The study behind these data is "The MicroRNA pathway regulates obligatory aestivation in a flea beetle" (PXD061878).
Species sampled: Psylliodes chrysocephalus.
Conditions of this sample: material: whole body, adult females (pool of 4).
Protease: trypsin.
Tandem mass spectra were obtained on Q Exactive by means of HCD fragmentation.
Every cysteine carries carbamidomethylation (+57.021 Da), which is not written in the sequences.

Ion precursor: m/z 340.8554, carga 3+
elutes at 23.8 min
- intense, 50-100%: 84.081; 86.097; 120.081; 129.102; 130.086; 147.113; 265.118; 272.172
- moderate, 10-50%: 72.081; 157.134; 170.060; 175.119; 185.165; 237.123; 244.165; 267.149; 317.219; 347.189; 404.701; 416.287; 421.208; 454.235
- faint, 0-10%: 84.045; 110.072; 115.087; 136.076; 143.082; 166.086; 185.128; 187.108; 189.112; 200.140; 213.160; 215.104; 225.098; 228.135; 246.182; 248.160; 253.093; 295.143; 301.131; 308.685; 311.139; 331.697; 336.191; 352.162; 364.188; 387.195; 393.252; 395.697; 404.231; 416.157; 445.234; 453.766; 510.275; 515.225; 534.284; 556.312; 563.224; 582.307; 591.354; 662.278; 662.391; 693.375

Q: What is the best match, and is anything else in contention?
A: LVDHYFVK [0.99]

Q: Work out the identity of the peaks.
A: y1 147.11 | y2 246.18 | y3 393.25 | y4 556.31 | y5 693.38 | y5 2+ 347.19 | y6 2+ 404.70 | y7 2+ 454.24 | b2 213.16 | y1-H2O 129.10 | y1-NH3 130.09 | y6-H2O 2+ 395.70 | y7-H2O 2+ 445.23 | a2 185.17 | int. VD-CO 187.11 | int. VD 215.10 | int. DH-CO 225.10 | int. DH 253.09 | int. HY 301.13 | int. YF 311.14 | int. VDH 352.16 | int. DHY 416.16 | int. VDHY 515.23 | int. DHYF 563.22 | imm. V 72.08 | imm. K-NH3 84.08 | imm. L/I 86.10 | imm. H 110.07 | imm. F 120.08 | imm. Y 136.08

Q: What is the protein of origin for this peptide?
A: Transglutaminase-like domain-containing protein (PSYICH_LOCUS9563, A0A9P0CZB0), residues 579 to 586.

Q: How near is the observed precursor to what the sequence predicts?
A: The theoretical value, m/z 340.8553, yields a relative error of +0.3 ppm.

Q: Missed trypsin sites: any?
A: None present.

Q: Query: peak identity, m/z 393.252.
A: The peak at m/z 393.252 is y3: the last 3 residues (FVK), charge 1+.